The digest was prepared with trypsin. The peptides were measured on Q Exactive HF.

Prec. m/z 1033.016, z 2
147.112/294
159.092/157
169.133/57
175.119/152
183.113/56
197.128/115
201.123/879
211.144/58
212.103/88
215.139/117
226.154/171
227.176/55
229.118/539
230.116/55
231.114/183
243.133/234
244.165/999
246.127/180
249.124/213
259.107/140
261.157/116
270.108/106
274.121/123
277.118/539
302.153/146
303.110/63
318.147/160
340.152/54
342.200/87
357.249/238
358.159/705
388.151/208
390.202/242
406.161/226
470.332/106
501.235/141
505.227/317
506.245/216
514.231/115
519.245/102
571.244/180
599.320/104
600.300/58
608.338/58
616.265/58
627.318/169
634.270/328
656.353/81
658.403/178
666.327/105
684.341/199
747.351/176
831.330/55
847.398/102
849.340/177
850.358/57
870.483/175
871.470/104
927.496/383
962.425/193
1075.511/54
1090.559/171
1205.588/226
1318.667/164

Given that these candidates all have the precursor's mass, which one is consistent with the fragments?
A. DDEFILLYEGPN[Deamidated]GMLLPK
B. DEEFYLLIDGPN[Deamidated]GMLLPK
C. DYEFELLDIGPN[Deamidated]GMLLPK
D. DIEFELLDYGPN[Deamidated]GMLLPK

D: DIEFELLDYGPN[Deamidated]GMLLPK.

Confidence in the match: 98%
Ions assigned:
mz,ion
147.112,y1
244.165,y2
357.249,y3
470.332,y4
870.483,y8
927.496,y9
1090.559,y10
1205.588,y11
1318.667,y12
229.118,b2
358.159,b3
505.227,b4
634.270,b5
747.351,b6
226.154,y2-18
340.152,b3-18
616.265,b5-18
201.123,a2
211.144,int. LP
215.139,int. IE-28
227.176,int. LL
243.133,int. IE
249.124,int. EF-28
259.107,int. EF-18
270.108,int. GPN[Deamidated]
277.118,int. EF
302.153,int. GML
318.147,int. YGP
342.200,int. LLD
388.151,int. EFE-18
390.202,int. IEF
406.161,int. EFE
514.231,int. PN[Deamidated]GML
519.245,int. IEFE
627.318,int. PN[Deamidated]GMLL